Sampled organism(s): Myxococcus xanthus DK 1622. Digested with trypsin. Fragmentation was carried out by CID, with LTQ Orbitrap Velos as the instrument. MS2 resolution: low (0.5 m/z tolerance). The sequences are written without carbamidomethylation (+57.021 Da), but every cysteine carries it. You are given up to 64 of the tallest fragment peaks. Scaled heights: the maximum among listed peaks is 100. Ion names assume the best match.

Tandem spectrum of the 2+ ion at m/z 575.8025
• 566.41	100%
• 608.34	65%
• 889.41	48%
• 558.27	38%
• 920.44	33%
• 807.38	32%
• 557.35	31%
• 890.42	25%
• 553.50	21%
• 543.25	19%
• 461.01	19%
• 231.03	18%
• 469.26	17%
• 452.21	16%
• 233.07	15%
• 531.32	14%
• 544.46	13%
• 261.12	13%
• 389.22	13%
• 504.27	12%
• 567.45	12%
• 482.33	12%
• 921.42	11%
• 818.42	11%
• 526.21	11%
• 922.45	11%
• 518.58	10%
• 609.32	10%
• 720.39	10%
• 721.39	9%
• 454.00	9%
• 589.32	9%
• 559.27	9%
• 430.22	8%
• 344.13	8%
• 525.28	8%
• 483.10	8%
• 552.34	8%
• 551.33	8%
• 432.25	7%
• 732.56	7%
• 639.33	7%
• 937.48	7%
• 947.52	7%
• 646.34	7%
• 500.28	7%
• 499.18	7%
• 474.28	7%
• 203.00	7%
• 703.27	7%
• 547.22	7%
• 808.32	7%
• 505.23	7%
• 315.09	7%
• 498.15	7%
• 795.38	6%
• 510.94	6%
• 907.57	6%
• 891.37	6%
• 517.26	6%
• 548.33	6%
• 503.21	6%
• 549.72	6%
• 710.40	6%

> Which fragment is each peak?
p-H2O^2 566.41 | y5 608.34 | b5 543.25 | y3 452.21 | y7-NH3 818.42 | b5-NH3 526.21 | y5+i 609.32 | b4 430.22 | b5-H2O 525.28 | y4 551.33 | b8-H2O 795.38

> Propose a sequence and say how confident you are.
IDSNIGVNYR (0.90)

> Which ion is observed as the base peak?
Ion p-H2O^2 is the peak at m/z 566.41: the whole peptide after loss of water.

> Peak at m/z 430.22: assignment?
That peak, m/z 430.22, is b4: the first 4 residues (IDSN), charge 1+.